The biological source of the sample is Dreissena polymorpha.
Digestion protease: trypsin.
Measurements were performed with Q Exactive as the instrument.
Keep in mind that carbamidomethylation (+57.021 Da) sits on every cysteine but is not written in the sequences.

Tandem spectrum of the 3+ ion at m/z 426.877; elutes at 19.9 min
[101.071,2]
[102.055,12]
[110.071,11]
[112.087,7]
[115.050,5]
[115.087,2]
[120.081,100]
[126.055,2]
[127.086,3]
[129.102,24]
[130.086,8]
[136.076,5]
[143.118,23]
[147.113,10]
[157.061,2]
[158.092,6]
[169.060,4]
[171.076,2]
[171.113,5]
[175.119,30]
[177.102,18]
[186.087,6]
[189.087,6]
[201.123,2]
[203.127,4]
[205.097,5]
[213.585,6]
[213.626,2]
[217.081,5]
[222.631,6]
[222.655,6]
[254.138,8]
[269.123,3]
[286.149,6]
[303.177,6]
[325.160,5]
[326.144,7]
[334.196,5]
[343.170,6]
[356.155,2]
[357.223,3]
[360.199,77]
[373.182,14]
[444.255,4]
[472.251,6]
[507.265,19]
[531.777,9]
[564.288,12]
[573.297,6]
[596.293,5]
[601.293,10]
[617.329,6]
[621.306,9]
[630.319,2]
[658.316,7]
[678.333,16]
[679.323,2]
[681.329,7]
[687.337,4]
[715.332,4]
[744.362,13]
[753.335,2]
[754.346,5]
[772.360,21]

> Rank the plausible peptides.
- SERVEGGGFGQR 0.99

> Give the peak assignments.
y1 175.119, y2 303.177, y3 360.199, y4 507.265, y4^2 254.138, y5 564.288, y6 621.306, y7 678.333, y10^2 531.777, y11^2 596.293, b2 217.081, b3 373.182, b4 472.251, b5 601.293, b6 658.316, b7 715.332, b8 772.360, y1-NH3 158.092, y2-NH3 286.149, y3-NH3 343.170, b3-NH3 356.155, b8-H2O 754.346, a2 189.087, a4 444.255, a5 573.297, a6 630.319, a7 687.337, a8 744.362, internal-GG 115.050, internal-GF-CO 177.102, internal-GQ 186.087, internal-GF 205.097, immonium Q 101.071, immonium E 102.055, immonium R-NH3 112.087, immonium F 120.081

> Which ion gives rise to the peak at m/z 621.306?
Ion: y6. m/z: 621.306. Corresponds to the last 6 residues (GGFGQR), charge 1+.

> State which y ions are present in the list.
y1, y2, y3, y4, y5, y6, y7, y10 and y11.

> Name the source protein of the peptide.
Hyaluronan/mRNA-binding protein domain-containing protein (DPMN_092745, A0A9D4R0C1), residues 127 to 138.